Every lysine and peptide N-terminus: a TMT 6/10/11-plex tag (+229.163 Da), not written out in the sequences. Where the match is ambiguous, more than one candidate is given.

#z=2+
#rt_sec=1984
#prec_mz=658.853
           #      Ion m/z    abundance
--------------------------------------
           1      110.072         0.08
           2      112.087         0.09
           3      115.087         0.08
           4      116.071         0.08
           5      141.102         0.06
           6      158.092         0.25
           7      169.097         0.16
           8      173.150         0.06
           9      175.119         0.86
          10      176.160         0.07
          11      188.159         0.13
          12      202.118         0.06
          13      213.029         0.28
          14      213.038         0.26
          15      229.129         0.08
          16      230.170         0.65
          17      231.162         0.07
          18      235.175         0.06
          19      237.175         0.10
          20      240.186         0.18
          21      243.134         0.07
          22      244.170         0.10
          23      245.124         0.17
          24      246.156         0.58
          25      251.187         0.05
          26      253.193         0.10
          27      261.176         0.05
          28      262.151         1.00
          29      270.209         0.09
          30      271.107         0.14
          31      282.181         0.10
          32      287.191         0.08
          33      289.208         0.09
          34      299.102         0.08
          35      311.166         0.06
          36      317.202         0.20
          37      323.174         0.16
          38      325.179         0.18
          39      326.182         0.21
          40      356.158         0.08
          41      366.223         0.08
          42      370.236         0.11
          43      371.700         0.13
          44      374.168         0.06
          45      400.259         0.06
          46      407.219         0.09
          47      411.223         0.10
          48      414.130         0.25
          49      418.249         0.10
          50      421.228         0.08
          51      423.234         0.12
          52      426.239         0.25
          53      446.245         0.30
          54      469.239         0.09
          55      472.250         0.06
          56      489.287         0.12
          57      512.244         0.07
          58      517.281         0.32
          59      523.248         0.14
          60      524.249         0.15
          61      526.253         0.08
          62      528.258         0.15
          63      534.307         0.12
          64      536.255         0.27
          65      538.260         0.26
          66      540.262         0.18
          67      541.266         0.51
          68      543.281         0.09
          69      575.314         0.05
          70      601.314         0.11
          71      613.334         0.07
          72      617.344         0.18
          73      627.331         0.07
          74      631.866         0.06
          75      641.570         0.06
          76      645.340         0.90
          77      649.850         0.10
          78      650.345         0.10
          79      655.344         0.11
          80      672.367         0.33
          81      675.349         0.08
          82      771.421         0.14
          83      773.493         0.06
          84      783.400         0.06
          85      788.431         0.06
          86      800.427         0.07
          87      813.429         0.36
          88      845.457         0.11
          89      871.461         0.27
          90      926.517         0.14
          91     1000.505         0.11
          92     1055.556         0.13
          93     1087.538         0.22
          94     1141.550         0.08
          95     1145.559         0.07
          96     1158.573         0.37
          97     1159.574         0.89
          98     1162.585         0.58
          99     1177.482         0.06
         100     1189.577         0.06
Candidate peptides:
1. SEAQPALESR | very high
Modifications: only the fixed ones; Calculated mass: 1315.6935 Da; Cleavages seen: 9 of 9; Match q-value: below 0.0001; From protein: Caveolae associated protein 3 (CAVIN3, F7DT73); Protein positions: 215-224; Organism: Equus caballus; Order not fixed by the main ion series: none
Marked peaks: 175.119 [y1+] | 262.151 [y2+] | 575.314 [y5+] | 672.367 [y6+] | 800.427 [y7+] | 871.461 [y8+] | 1000.505 [y9+] | 317.202 [b1+] | 446.245 [b2+] | 517.281 [b3+] | 645.340 [b4+] | 813.429 [b6+] | 926.517 [b7+] | 1055.556 [b8+] | 158.092 [y1-NH3+] | 245.124 [y2-NH3+] | 374.168 [y3-NH3+] | 655.344 [y6-NH3+] | 783.400 [y7-NH3+] | 627.331 [b4-H2O+] | 289.208 [a1+] | 418.249 [a2+] | 489.287 [a3+] | 617.344 [a4+] | 649.850 [prec-H2O++] | 650.345 [prec-NH3++] | 282.181 [internal-PAL] | 411.223 [internal-PALE] | 112.087 [imm. R-NH3] | 230.170 [tag ion]

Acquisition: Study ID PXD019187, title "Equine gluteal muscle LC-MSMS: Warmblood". Sample from Equus caballus. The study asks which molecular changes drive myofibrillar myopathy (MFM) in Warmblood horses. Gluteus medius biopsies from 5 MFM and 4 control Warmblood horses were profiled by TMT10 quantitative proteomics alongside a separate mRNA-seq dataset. Sample conditions: strain: Warmblood; material: gluteus medius muscle; mixed groups: myofibrillar myopathy and control horses in one TMT10 set; extract: RIPA buffer protein extract, tryptic peptides. The proteins were cleaved with trypsin. Acquired on Q Exactive HF.